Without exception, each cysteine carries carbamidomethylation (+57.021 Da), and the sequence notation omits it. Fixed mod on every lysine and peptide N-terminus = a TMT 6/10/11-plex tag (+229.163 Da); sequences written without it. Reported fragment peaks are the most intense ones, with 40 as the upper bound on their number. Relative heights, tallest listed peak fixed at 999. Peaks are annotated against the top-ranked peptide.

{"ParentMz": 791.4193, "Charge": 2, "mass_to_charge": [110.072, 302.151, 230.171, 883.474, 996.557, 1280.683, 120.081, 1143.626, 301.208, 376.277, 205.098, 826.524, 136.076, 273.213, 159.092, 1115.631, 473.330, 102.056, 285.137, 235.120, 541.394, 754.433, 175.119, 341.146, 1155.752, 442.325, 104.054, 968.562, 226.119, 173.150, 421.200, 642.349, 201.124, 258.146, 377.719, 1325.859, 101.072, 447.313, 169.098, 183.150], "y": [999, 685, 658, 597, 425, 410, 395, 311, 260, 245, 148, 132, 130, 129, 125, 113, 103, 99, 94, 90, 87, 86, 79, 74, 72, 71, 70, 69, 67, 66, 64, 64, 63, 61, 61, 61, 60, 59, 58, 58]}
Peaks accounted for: immonium Q (101.07) | immonium E (102.06) | immonium H (110.07) | immonium F (120.08) | immonium W (159.09) | y1 (205.10) | int(PQ) (226.12) | cleaved tag (230.17) | int(HP) (235.12) | a1 (273.21) | int(FH) (285.14) | b1 (301.21) | y2 (302.15) | int(PQD) (341.15) | y3-H2O (421.20) | b5 (754.43) | b6 (883.47) | a7 (968.56) | b7 (996.56) | a8 (1115.63) | b8 (1143.63) | b9 (1280.68)
Leading candidate: APQDLELFHPW
Est. probability: 0.99
Modifications: only the fixed ones | Cleavages seen: 7 of 10 | Protein's organism: Cupriavidus necator | Measured neutral mass: 1580.824 Da | Specificity: one end was not made by the enzyme

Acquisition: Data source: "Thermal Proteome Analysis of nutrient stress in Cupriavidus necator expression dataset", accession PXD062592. In terms of species, the sample is from Cupriavidus necator H16. Recorded for this sample: strain: H16; material: cells. Peptides were produced with trypsin as the protease. Data were collected on Q Exactive. Peaks come from MaxQuant's processed lists, in which most multiply charged fragments are given as 1+.